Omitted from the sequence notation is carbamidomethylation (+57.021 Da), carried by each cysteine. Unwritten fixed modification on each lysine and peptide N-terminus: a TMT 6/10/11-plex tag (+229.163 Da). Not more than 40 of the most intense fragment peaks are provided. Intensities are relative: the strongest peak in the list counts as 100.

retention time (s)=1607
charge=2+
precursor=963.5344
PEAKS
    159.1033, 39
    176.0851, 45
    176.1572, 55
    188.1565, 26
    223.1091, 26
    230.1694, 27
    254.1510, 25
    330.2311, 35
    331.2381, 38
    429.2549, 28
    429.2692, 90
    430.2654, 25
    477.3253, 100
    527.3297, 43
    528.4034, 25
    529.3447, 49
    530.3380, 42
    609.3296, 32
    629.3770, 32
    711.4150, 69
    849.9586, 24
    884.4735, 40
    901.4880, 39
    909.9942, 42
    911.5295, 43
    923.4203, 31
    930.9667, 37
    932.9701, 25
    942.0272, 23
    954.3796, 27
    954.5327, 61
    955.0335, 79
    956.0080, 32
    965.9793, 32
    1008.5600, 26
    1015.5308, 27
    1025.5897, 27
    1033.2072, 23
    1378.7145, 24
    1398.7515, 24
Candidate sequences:
1. QAVTNSANTVYATK (secure)
Formula: C78[13C]8H142N20[15N]2O27; Monoisotopic mass: 1925.0624 Da; Mass error: -4.2 ppm; Intensity explained: 48%; Cleavages seen: 8 of 13; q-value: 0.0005; Source protein: Molecular chaperone DnaK (HaLaN_18191, A0A699ZMY4); Residues: 36-49; Observed mass: 1925.054 Da
Fragment assignments:
ion	m/z
intact tag	230.17
a_1+	330.23
b_2+	429.27
y_2+	477.33
b_4+	629.38
y_4+	711.42
b_7-NH3+	884.47
b_7+	901.49
y_6+	911.53
prec-H2O++	954.53
prec-NH3++	955.03
y_7-NH3+	1008.56
b_8+	1015.53
y_7+	1025.59
b_11+	1378.71
y_11+	1398.75

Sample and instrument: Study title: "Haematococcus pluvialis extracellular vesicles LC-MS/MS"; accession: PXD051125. Sample conditions: organism: Haematococcus pluvialis; material: extracellular vesicles from culture medium; treatment: high light (350 µmol/m2/s) and sodium acetate (45 mM) stress; extract: exosome protein extraction kit, tryptic peptides; method: TMT labelling, HPLC fractionation, LC-MS/MS. Proteins were proteolysed with trypsin.